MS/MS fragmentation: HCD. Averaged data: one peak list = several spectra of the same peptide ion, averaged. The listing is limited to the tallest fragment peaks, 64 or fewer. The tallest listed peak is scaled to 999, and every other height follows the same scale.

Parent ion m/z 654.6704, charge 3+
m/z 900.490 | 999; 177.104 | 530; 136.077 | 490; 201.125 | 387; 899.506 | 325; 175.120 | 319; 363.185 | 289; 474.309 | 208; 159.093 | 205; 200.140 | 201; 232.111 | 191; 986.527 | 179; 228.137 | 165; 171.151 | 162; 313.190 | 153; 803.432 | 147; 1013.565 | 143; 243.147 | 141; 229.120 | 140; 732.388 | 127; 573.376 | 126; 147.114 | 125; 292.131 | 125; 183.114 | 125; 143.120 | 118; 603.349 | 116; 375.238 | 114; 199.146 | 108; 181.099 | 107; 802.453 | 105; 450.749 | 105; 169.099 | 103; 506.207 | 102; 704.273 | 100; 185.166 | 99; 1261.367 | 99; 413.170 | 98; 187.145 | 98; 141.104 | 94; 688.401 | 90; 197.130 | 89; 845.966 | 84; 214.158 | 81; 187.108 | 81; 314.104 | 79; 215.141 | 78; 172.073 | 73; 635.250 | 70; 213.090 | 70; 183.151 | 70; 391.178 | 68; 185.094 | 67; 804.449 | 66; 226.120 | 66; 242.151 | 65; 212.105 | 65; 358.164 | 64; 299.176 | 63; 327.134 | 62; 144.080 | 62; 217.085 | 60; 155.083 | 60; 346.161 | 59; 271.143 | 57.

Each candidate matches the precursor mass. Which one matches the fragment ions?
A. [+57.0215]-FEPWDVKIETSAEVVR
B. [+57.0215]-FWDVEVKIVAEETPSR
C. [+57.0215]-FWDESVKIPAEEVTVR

Candidate C. Number of matched b and y ions: 1 for A, 3 for B and 12 for C.

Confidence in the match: firm, 98%
Explained peaks: 159.09: immonium W | 175.12: y_1 | 177.10: a_1 | 358.16: int(EEV) | 363.19: a_2 | 375.24: y_3 | 391.18: b_2 | 450.75: y_8++ | 474.31: y_4 | 506.21: b_3 | 603.35: y_5 | 635.25: b_4 | 704.27: b_5-H2O | 732.39: y_6 | 803.43: y_7 | 804.45: y_7 13C | 900.49: y_8 | 1013.57: y_9